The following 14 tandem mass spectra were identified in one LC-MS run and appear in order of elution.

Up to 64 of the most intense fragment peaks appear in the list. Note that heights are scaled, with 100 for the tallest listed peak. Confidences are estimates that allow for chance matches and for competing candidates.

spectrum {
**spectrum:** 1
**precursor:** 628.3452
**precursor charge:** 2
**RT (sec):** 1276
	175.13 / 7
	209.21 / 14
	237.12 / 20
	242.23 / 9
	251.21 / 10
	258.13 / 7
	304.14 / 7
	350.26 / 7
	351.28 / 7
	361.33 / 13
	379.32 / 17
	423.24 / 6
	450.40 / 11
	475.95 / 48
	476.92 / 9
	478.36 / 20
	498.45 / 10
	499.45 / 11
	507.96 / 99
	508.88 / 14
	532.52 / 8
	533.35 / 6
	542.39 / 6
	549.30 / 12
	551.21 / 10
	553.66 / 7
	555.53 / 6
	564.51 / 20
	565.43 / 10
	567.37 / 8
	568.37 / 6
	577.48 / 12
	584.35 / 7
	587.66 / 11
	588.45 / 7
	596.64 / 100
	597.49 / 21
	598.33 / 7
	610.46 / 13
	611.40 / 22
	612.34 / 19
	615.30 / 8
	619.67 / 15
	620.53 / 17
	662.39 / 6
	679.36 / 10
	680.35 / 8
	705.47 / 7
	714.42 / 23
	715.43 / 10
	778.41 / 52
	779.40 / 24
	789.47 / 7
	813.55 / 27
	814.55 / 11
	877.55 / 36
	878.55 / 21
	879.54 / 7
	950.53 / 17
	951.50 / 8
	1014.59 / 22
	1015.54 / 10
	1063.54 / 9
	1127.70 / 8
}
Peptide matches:
#1 KLHVVQQM[Oxidation]EK	99%
Mass error: +0.3 ppm
Marked peaks: b2 242.23, y2-H2O 258.13, a3 351.28, b3-H2O 361.33, b3 379.32, y3 423.24, a4 450.40, b4 478.36, y8++ 507.96, y4 551.21, y9++ 564.51, b5 577.48, precursor-H2O++ 619.67, y5-NH3 662.39, y5 679.36, b6 705.47, y6 778.41, y6 isotope 779.40, y7 877.55, y7 isotope 878.55, y8 1014.59, y8 isotope 1015.54, y9 1127.70

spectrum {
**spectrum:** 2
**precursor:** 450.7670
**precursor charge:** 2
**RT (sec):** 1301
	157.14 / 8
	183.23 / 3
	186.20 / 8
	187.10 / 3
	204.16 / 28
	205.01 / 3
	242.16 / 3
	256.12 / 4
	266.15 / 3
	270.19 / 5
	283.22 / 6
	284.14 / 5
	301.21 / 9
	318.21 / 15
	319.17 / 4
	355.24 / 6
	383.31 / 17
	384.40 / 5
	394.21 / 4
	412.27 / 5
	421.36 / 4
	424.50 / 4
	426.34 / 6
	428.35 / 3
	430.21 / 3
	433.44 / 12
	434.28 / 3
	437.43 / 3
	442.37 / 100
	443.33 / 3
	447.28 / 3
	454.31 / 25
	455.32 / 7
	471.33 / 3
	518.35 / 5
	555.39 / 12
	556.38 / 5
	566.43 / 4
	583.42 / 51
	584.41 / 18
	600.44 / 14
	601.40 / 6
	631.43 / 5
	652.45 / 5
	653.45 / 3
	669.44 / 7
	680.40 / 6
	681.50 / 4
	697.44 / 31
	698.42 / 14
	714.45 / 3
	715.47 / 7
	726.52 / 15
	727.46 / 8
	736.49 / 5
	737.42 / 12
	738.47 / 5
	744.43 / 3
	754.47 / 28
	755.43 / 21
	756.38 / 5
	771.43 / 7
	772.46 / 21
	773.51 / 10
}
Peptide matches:
#1 RILAENGK	99%
Mass error: +0.6 ppm
Marked peaks: y2-H2O 186.20, y2 204.16, a2 242.16, b2 270.19, y3-NH3 301.21, y3 318.21, a3 355.24, b3 383.31, b3 isotope 384.40, a4 426.34, y4-NH3 430.21, y4 447.28, b4 454.31, b4 isotope 455.32, y5 518.35, a5 555.39, b5-NH3 566.43, b5 583.42, b5 isotope 584.41, y6 631.43, a6 669.44, b6-NH3 680.40, b6 697.44, b6 isotope 698.42, y7-H2O or a7 726.52, b7-H2O 736.49, b7-NH3 737.42, b7-NH3 isotope 738.47, y7 744.43, b7 754.47

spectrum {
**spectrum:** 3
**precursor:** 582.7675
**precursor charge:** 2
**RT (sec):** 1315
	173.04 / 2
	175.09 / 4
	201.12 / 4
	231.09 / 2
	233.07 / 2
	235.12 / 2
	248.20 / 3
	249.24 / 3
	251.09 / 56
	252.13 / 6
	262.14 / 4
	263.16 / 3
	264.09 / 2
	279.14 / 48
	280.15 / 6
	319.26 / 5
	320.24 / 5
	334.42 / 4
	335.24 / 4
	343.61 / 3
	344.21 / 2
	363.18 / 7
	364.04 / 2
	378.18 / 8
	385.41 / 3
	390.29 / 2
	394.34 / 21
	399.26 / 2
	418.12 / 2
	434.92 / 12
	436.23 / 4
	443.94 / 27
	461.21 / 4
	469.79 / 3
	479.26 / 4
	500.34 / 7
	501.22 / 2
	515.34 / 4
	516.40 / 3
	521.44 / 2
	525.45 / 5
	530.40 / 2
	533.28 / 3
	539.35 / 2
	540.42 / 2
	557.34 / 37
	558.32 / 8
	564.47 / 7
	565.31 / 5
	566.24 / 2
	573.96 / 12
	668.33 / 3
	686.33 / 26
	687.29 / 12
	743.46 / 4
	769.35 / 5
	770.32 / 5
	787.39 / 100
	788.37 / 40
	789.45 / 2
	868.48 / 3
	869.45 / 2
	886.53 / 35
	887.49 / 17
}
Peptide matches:
#1 DYVTEGHTSR	99%
Mass error: -0.2 ppm
Marked peaks: y1 175.09, a2 251.09, y2 262.14, b2 279.14, y3 363.18, y3 isotope 364.04, b3 378.18, y7++ 394.34, y8-H2O++ 434.92, y8++ 443.94, b4-H2O 461.21, b4 479.26, y4 500.34, y4 isotope 501.22, y5-H2O 539.35, y5 557.34, y5 isotope 558.32, precursor-H2O++ 573.96, y6-H2O 668.33, y6 686.33, y6 isotope 687.29, y7-H2O 769.35, y7 787.39, y7 isotope 788.37, y8-H2O 868.48, y8 886.53, y8 isotope 887.49

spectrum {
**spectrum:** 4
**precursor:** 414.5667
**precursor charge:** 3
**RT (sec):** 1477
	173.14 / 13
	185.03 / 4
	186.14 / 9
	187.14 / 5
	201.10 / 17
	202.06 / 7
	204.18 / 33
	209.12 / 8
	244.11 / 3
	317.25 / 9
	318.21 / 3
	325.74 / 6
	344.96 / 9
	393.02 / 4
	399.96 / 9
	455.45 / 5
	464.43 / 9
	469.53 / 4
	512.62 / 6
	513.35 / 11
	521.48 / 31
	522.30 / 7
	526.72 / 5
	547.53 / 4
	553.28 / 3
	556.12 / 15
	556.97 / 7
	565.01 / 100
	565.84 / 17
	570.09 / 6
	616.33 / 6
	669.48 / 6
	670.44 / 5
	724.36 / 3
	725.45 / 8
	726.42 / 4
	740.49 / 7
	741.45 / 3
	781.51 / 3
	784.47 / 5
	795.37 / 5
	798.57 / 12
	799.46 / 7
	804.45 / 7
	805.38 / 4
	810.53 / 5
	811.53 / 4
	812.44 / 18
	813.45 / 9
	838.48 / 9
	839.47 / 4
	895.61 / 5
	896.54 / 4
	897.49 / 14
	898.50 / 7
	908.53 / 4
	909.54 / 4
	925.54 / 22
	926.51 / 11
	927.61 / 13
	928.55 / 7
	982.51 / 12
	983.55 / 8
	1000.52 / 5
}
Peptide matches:
#1 LSNEERPVIGK	99%
Mass error: +0.6 ppm
Marked peaks: a2 173.14, y2-H2O 186.14, b2 201.10, y2 204.18, y3 317.25, y7++ 399.96, y8++ 464.43, y5 513.35, y9++ 521.48, y10++ 565.01, y6 669.48, y7-NH3 781.51, y7 798.57, y7 isotope 799.46, b8-NH3 908.53, y8-H2O 909.54, b8 925.54, b8 isotope 926.51, y8 927.61, y8 isotope 928.55

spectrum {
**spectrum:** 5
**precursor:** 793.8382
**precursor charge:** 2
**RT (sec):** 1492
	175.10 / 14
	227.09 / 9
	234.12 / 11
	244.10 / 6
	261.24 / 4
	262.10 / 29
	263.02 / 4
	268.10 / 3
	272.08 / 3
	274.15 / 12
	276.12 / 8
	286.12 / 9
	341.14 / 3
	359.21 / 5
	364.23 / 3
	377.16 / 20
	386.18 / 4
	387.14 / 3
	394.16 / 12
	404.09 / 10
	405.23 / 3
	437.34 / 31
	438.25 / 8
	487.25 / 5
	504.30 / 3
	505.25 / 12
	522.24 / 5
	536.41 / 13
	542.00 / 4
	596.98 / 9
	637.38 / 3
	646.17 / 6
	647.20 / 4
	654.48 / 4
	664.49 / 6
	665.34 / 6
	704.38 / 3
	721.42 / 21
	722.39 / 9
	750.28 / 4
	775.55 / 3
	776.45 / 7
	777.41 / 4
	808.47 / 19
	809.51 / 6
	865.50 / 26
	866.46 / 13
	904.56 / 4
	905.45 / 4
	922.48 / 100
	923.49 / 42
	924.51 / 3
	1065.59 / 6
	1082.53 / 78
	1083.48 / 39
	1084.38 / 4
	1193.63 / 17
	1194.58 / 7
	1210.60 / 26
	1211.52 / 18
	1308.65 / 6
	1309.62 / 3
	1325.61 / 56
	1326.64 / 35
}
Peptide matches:
#1 TC[Carbamidomethyl]DQC[Carbamidomethyl]GGSGQVYVR	99%
Mass error: +0.3 ppm
Marked peaks: y1 175.10, a2 234.12, b2-H2O 244.10, b2 262.10, y2 274.15, b3-H2O 359.21, b3 377.16, y3 437.34, y3 isotope 438.25, b4-H2O 487.25, b4 505.25, y4 536.41, y10++ 542.00, y11-H2O++ 596.98, a5 637.38, y5 664.49, y6 721.42, y7 808.47, y7 isotope 809.51, y8 865.50, y8 isotope 866.46, y9-H2O 904.56, y9 922.48, y9 isotope 923.49, y10-NH3 1065.59, y10 1082.53, y10 isotope 1083.48, y11-NH3 1193.63, y11-NH3 isotope 1194.58, y11 1210.60, y11 isotope 1211.52, y12-NH3 1308.65, y12-NH3 isotope 1309.62, y12 1325.61, y12 isotope 1326.64

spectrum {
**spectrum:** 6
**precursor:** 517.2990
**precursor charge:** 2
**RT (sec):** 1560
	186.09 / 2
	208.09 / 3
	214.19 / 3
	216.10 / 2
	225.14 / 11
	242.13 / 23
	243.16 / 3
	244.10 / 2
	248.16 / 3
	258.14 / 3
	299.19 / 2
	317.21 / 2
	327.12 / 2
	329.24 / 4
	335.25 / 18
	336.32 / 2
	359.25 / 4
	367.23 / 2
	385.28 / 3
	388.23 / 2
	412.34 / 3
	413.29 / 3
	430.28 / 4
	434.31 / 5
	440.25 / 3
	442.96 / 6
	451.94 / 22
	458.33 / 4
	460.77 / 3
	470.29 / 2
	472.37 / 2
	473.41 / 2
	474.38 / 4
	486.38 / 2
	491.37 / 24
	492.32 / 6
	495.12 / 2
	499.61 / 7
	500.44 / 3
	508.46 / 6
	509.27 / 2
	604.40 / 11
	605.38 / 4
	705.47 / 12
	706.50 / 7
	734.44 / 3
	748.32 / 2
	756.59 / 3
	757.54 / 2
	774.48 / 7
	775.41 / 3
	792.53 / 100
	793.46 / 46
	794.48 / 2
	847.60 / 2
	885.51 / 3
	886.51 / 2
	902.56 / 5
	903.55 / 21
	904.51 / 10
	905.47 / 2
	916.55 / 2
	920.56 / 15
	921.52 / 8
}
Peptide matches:
#1 IQSTIGVSTK	99%
Mass error: +1.9 ppm
Marked peaks: a2 214.19, b2-NH3 225.14, b2 242.13, y2 248.16, b3 329.24, y3 335.25, b4-H2O 412.34, b4 430.28, y4 434.31, y9-H2O++ 451.94, y9++ 460.77, y5-H2O 473.41, y5-NH3 474.38, y5 491.37, y5 isotope 492.32, y6 604.40, y6 isotope 605.38, y7 705.47, y7 isotope 706.50, y8-H2O 774.48, y8 792.53, y8 isotope 793.46, y9-H2O 902.56, y9-NH3 903.55, y9-NH3 isotope 904.51, y9 920.56, y9 isotope 921.52

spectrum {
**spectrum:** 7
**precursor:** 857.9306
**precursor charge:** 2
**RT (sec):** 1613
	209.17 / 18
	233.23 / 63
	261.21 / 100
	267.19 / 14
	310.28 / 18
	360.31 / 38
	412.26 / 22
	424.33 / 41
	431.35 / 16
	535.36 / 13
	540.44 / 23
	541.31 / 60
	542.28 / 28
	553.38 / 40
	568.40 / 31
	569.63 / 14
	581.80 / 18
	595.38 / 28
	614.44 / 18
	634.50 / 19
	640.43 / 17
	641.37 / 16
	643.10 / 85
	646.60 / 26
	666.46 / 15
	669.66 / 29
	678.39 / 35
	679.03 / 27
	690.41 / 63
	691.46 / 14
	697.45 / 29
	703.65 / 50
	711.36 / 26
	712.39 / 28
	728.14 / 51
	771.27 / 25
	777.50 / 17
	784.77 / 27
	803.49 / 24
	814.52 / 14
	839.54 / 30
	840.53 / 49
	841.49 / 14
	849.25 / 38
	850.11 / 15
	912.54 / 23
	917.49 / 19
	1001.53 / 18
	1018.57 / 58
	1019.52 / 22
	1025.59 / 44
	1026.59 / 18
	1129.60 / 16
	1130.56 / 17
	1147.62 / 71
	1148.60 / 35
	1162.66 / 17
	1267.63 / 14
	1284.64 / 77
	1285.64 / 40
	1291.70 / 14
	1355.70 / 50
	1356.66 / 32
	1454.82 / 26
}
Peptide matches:
#1 FLVAHETNIHENYK	99%
Mass error: -0.5 ppm
Marked peaks: a2 233.23, b2 261.21, y2 310.28, b3 360.31, y3 424.33, b4 431.35, y4-H2O 535.36, a5 540.44, y4 553.38, b5 568.40, y10++ 643.10, b11++ 646.60, y11++ 678.39, y5 690.41, y5 isotope 691.46, b6 697.45, b12++ 703.65, y12++ 728.14, y6 803.49, precursor-H2O++ 849.25, b8 912.54, y7 917.49, y8-NH3 1001.53, y8 1018.57, y8 isotope 1019.52, b9 1025.59, b9 isotope 1026.59, y9-H2O 1129.60, y9-NH3 1130.56, y9 1147.62, y9 isotope 1148.60, b10 1162.66, y10-NH3 1267.63, y10 1284.64, y10 isotope 1285.64, b11 1291.70, y11 1355.70, y11 isotope 1356.66, y12 1454.82

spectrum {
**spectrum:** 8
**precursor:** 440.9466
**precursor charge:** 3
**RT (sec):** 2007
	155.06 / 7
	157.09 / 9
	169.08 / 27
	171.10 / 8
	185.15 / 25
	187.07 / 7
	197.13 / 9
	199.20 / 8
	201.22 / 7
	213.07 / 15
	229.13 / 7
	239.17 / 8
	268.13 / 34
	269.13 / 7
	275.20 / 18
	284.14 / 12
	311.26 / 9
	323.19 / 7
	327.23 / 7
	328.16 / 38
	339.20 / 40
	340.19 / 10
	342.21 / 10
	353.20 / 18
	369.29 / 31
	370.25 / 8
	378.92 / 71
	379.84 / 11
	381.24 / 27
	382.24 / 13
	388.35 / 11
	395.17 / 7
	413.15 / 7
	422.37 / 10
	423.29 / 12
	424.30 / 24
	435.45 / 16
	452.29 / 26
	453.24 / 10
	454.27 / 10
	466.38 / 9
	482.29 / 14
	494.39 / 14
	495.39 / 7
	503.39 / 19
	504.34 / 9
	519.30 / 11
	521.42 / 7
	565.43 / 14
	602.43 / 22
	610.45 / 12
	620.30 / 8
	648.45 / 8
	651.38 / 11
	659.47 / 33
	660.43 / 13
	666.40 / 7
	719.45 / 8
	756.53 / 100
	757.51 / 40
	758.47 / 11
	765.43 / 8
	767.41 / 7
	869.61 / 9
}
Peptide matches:
#1 APVAILPGVDIKK	99%
Mass error: +0.2 ppm
Marked peaks: b2 169.08, b3 268.13, y2 275.20, a4 311.26, y9+++ 328.16, b4 339.20, y7++ 378.92, y3 388.35, a5 424.30, y8++ 435.45, b5 452.29, b5 isotope 453.24, y4 503.39, b6 565.43, y5 602.43, y6 659.47, y6 isotope 660.43, b8 719.45, y7 756.53, y7 isotope 757.51, y8 869.61

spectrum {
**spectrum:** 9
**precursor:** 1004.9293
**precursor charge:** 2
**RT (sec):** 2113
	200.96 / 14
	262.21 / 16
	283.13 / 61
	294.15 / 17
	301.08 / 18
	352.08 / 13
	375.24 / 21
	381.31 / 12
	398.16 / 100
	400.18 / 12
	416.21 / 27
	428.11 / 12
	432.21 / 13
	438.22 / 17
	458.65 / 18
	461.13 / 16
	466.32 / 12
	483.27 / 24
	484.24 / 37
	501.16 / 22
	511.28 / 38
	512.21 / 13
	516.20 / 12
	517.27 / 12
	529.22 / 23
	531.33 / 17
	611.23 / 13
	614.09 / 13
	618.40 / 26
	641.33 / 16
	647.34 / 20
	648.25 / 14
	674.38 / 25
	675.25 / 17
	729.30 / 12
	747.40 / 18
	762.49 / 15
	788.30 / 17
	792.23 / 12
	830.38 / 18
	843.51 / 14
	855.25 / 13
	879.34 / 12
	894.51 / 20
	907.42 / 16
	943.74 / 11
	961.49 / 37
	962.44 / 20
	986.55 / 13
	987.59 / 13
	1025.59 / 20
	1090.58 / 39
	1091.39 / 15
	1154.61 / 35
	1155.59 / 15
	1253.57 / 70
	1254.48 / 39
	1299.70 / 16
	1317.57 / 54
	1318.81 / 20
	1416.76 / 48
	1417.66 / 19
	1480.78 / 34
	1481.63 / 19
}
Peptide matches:
#1 EGNDLYYEMM[Oxidation]ESGVIDK	90%
#2 EGNDLYYEM[Oxidation]MESGVIDK	5%
Mass error: -0.1 ppm
Marked peaks, assuming the first: y2 262.21, b3-H2O 283.13, b3 301.08, y3 375.24, b4-H2O 398.16, b4 416.21, b5-H2O 511.28, b5 529.22, y5 531.33, y6 618.40, b6-H2O 674.38, y7 747.40, y8 894.51, y9 1025.59, y10 1154.61, y10 isotope 1155.59, y11 1317.57, y12 1480.78, y12 isotope 1481.63

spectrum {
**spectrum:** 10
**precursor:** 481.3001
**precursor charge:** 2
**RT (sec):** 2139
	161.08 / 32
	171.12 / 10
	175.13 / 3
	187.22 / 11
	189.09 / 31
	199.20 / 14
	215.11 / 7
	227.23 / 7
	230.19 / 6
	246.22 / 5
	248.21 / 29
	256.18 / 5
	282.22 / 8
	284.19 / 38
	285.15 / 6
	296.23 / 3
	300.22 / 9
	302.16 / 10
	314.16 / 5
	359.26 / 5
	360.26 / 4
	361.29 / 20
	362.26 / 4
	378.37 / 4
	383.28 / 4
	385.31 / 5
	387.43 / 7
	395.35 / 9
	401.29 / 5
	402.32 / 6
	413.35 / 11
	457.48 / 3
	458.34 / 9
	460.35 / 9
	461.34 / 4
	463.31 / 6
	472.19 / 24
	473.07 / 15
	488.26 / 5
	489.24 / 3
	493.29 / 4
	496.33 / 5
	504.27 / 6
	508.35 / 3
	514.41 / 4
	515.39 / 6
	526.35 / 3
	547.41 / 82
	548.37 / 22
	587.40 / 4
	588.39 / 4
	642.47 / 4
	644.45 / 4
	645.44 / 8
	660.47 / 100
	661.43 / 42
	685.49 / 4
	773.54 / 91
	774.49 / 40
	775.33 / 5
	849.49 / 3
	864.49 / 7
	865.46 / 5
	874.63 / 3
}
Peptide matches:
#1 STLLSVITK	99%
Mass error: +0.1 ppm
Marked peaks: a2 161.08, b2-H2O 171.12, b2 189.09, y2-H2O 230.19, y2 248.21, b3-H2O 284.19, b3 302.16, y3 361.29, y3 isotope 362.26, y4 460.35, y4 isotope 461.34, precursor-H2O++ 472.19, y5 547.41, y5 isotope 548.37, y6-H2O 642.47, y6 660.47, y6 isotope 661.43, y7 773.54, y7 isotope 774.49, y8 874.63

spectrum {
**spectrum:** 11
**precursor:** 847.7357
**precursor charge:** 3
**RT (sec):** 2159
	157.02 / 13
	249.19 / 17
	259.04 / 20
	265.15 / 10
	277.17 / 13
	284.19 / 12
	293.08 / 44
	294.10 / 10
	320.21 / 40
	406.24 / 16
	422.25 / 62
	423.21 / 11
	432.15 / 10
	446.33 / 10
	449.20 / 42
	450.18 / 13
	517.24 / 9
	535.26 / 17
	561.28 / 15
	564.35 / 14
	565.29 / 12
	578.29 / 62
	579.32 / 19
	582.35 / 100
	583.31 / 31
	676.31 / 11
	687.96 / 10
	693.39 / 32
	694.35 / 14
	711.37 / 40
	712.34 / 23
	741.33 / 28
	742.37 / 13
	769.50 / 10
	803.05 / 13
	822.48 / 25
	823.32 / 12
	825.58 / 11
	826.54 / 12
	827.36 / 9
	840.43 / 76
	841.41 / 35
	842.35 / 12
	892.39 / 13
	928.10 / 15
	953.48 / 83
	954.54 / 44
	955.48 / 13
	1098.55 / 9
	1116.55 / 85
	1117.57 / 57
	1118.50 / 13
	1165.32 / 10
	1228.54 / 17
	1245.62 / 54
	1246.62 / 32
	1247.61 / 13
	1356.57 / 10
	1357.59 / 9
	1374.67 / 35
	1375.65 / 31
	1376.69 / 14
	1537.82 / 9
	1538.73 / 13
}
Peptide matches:
#1 LVDEMVHLGIIEYHTDDDGVDR	90%
Mass error: -0.0 ppm
Marked peaks: y1-H2O 157.02, y4 446.33, y5 561.28, y6 676.31, y14++ 803.05, b14++ 825.58, y8 892.39, y16++ 928.10, y19-H2O++ 1098.55, y20++ 1165.32

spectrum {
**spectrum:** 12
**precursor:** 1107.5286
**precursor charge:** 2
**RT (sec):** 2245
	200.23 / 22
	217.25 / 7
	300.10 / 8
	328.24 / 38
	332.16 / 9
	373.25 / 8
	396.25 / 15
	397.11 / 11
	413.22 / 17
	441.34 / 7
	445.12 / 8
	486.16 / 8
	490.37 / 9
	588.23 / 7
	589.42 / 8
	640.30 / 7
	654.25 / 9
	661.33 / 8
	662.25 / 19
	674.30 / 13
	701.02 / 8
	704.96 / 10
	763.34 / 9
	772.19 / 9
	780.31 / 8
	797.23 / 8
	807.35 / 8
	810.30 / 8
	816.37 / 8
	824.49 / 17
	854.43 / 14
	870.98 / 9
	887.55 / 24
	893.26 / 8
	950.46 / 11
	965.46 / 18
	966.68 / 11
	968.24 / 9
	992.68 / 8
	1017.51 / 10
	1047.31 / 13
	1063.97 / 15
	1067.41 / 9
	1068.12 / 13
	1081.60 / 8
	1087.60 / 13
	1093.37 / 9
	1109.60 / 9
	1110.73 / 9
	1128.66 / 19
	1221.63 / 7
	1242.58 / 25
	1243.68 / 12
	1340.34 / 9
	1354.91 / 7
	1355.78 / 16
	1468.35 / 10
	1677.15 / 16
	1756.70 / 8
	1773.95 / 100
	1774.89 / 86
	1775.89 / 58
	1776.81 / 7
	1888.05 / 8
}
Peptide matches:
#1 AGAQIPFSSINYGMDTSIEGR	99%
Mass error: +0.2 ppm
Marked peaks: b3 200.23, b4 328.24, b5 441.34, y16++ 887.55, y9 965.46, y10 1128.66, y11 1242.58, y11 isotope 1243.68, y12 1355.78, y16 1773.95, y16 isotope 1774.89

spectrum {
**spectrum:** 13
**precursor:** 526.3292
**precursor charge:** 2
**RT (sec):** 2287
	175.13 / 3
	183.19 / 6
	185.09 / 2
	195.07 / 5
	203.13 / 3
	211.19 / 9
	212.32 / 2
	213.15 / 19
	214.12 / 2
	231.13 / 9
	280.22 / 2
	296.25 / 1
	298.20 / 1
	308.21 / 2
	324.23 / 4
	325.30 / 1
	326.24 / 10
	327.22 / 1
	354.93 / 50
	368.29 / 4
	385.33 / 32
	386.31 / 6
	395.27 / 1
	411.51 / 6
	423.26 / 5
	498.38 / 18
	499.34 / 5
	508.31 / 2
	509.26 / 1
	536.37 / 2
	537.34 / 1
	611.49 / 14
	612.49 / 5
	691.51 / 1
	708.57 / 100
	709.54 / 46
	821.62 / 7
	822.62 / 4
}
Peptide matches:
#1 ETLPLIPLR	99%
Mass error: +0.1 ppm
Marked peaks: y1 175.13, a2 203.13, b2-H2O 213.15, b2 231.13, b3-H2O 326.24, y6++ 354.93, y3-NH3 368.29, y3 385.33, y3 isotope 386.31, y7++ 411.51, b4-H2O 423.26, y4 498.38, y4 isotope 499.34, b5-H2O 536.37, b5-H2O isotope 537.34, y5 611.49, y5 isotope 612.49, y6 708.57, y6 isotope 709.54, y7 821.62, y7 isotope 822.62

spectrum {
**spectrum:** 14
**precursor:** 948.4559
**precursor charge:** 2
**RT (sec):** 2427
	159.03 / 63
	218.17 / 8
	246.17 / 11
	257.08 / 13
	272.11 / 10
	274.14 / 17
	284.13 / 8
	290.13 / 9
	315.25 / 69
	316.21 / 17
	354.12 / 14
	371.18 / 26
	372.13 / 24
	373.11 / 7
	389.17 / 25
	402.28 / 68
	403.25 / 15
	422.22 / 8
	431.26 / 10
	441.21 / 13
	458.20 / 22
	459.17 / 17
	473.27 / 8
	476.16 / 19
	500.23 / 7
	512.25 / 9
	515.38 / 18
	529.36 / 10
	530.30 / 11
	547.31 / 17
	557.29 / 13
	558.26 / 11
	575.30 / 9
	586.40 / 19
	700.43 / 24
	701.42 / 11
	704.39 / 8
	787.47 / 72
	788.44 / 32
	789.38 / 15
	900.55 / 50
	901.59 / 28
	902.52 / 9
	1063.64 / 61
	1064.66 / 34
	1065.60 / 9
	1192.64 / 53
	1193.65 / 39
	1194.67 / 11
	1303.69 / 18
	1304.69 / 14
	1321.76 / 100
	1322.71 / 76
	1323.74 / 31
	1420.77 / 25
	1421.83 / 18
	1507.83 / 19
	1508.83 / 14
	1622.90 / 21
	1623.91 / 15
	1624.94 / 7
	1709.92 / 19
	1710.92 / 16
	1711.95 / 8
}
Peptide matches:
#1 WSDSVEEYLSNALSPAK	99%
Mass error: +1.3 ppm
Marked peaks: y2 218.17, a2 246.17, b2-NH3 257.08, b2 274.14, y3 315.25, b3-H2O 371.18, b3 389.17, y4 402.28, y4 isotope 403.25, b4-H2O 458.20, b4 476.16, y5 515.38, a5 547.31, b5-H2O 557.29, b5 575.30, y6 586.40, y7 700.43, y7 isotope 701.42, b6 704.39, y8 787.47, y8 isotope 788.44, y9 900.55, y9 isotope 901.59, y10 1063.64, y10 isotope 1064.66, y11 1192.64, y11 isotope 1193.65, y12-H2O 1303.69, y12 1321.76, y12 isotope 1322.71, y13 1420.77, y13 isotope 1421.83, y14 1507.83, y14 isotope 1508.83, y15 1622.90, y15 isotope 1623.91, y16 1709.92, y16 isotope 1710.92

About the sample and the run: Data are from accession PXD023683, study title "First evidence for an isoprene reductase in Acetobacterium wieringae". Recorded for this sample: organism: enrichment culture (Acetobacterium wieringae and Comamonas sp.); material: cells; medium: H2/bicarbonate minimal medium; treatment: isoprene; time: 10 days. Proteins were proteolysed with trypsin. Fragmentation was carried out by HCD, with Orbitrap Fusion Lumos as the instrument. Fragment m/z values are accurate only to about 0.5.